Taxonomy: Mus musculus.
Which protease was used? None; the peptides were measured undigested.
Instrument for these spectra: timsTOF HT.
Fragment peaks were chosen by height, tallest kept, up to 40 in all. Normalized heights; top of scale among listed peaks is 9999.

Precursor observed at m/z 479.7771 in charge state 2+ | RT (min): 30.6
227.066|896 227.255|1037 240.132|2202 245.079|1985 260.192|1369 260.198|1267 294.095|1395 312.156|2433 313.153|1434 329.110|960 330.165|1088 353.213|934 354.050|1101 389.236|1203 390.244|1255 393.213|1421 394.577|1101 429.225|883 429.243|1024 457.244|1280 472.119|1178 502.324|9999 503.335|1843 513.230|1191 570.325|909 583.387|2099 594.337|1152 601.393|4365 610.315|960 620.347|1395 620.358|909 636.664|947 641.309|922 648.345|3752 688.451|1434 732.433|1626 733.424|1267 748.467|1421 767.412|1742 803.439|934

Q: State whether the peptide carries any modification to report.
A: No modification to report.

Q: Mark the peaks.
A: 260.198 is y2, 389.236 is y3, 502.324 is y4, 601.393 is y5, 245.079 is b2, 570.325 is b5, 583.387 is y5-H2O, 227.066 is b2-H2O, 330.165 is a3

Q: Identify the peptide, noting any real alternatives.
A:
1) EDLVLEKL - very strong, 99%

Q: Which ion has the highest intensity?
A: m/z 502.324 is identified as y4, representing the last 4 residues (LEKL), charge 1+.